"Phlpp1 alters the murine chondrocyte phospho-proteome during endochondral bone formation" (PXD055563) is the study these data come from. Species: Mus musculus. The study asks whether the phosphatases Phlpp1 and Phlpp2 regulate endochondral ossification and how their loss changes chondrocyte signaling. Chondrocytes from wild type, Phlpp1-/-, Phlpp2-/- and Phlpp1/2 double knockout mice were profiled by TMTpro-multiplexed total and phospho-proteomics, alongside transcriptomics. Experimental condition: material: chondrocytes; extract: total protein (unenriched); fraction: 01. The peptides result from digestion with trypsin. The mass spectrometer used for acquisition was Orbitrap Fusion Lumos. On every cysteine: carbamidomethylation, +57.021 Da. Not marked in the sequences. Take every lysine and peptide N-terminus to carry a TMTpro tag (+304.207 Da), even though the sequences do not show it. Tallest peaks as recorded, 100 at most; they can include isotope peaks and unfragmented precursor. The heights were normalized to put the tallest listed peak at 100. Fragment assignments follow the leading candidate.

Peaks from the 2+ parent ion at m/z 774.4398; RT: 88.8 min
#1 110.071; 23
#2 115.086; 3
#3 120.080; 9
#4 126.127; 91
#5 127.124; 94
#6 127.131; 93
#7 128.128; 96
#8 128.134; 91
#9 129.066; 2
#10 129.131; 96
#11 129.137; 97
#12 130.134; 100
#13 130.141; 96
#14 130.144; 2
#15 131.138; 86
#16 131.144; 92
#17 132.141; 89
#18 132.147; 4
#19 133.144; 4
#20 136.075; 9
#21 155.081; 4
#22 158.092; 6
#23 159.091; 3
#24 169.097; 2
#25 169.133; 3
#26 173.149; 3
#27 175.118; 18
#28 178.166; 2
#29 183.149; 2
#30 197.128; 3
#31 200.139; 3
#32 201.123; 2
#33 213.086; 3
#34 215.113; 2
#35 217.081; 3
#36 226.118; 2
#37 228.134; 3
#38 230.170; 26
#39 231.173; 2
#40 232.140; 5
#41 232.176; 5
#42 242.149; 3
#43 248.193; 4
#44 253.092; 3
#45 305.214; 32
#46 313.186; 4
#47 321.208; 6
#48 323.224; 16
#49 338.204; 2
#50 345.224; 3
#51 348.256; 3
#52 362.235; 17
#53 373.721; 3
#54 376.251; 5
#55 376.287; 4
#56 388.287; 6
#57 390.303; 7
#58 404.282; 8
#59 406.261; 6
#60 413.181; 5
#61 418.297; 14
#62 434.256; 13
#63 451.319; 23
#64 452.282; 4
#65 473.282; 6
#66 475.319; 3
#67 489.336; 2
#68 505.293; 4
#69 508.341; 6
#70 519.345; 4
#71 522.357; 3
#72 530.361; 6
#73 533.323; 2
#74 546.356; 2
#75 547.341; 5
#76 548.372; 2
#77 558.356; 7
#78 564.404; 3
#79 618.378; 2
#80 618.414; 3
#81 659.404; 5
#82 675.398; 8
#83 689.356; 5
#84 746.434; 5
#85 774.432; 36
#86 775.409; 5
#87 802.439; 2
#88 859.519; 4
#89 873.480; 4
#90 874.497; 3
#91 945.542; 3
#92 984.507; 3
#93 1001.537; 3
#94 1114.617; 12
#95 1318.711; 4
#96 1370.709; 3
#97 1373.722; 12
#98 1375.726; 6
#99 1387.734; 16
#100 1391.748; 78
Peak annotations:
m/z 175.118: y1 +R
m/z 232.140: y2 +G
m/z 345.224: y3 +L
m/z 473.282: y4 +Q
m/z 689.356: y6 +SE
m/z 802.439: y7 +L
m/z 873.480: y8 +A
m/z 1001.537: y9 +Q
m/z 1114.617: y10 +L
m/z 434.256: b1 +E
m/z 547.341: b2 +L
m/z 675.398: b3 +Q
m/z 746.434: b4 +A
m/z 859.519: b5 +L
m/z 158.092: y1-NH3
m/z 215.113: y2-NH3
m/z 984.507: y9-NH3
m/z 406.261: a1
m/z 519.345: a2
m/z 774.432: p²⁺
m/z 305.214: whole tag
m/z 126.127: reporter
m/z 127.124: reporter
m/z 127.131: reporter
m/z 128.128: reporter
m/z 128.134: reporter
m/z 129.131: reporter
m/z 129.137: reporter
m/z 130.134: reporter
m/z 130.141: reporter
m/z 130.144: reporter
m/z 131.138: reporter
m/z 131.144: reporter
m/z 132.141: reporter
m/z 132.147: reporter
m/z 133.144: reporter
Best match: ELQALSEQLGR, probability 0.99
PTMs: only the fixed ones | Precursor mass error: +0.7 ppm | Backbone bonds with an ion: 9 of 10 | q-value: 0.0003 | From protein: Ran-binding protein 10 (Ranbp10, Q6VN19) | Position in protein: 517-527 | Protein's organism: Mus musculus | Precursor neutral mass: 1546.865 Da | Stretches of unproven order: S6-E7